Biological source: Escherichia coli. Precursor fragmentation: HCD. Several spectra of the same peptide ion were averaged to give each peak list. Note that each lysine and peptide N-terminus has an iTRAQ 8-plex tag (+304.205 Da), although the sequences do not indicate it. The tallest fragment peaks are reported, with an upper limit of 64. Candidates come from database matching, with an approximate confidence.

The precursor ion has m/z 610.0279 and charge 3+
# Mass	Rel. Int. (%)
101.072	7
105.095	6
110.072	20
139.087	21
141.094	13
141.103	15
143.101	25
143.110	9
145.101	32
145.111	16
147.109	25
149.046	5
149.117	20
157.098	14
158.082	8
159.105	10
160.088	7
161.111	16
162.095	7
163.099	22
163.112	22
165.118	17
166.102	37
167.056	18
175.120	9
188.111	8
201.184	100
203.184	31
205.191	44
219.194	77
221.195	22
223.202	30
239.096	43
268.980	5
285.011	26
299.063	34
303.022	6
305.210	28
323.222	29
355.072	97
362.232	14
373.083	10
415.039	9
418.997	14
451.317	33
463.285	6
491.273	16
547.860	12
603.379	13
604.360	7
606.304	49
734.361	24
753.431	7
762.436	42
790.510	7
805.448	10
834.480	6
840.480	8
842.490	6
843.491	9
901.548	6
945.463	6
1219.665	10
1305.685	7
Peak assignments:
451.317 → y1 +K
547.860 → y4²⁺ +PNK
362.232 → b1 +G
491.273 → b2 +E
606.304 → b3 +D
734.361 → b4 +Q
945.463 → b6 +PN
603.379 → y5-NH3²⁺
463.285 → a2
101.072 → immonium Q
305.210 → cleaved tag
Candidate: GEDQPNKK (very likely)
Molecular formula: C58[13C]21H134N21[15N]3O24
Explained intensity: 16%
Protein match: Fructose-bisphosphate aldolase class 2 (fbaA, P0AB71)
Location: 320-327
Organism: Escherichia coli